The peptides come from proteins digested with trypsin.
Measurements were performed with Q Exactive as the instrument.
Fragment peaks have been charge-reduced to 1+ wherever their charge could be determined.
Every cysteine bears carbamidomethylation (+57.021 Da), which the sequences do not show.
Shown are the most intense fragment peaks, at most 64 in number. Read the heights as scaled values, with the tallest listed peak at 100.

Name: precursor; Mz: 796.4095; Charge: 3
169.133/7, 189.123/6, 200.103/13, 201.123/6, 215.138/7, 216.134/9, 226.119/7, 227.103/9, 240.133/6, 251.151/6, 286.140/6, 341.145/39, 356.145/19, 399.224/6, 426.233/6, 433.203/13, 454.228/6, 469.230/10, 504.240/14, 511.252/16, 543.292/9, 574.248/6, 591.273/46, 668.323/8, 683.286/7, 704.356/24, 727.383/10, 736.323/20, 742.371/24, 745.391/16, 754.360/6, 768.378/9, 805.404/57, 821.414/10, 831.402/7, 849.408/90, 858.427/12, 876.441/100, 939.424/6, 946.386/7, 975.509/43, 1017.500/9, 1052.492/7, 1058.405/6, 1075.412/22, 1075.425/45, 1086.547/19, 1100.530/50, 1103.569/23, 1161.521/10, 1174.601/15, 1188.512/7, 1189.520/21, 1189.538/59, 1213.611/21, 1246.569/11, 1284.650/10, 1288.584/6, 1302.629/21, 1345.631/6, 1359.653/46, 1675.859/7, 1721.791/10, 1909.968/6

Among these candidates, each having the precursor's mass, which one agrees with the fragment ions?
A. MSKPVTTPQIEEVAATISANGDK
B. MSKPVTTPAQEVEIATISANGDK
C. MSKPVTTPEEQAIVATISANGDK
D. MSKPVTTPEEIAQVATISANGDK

D
Count the b and y ions that match: 8 for A, 8 for B, 10 for C and 14 for D.

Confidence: very strong
Assigned peaks: internal AQ (200.10); internal VT (201.12); internal TI (215.14); internal SK (216.13); internal PE (227.10); internal PEE (356.15); internal PVTT (399.22); y_4 (433.20); internal PEEI (469.23); y_5 (504.24); b_5 (543.29); y_6-NH3 (574.25); y_6 (591.27); internal PEEIAQ (668.32); y_7 (704.36); b_7-H2O (727.38); b_7 (745.39); y_8 (805.40); y_9-H2O (858.43); y_9 (876.44); y_10 (975.51); y_11-NH3 (1086.55); b_10 (1100.53); y_11 (1103.57); y_12 (1174.60); b_11 (1213.61); b_12 (1284.65)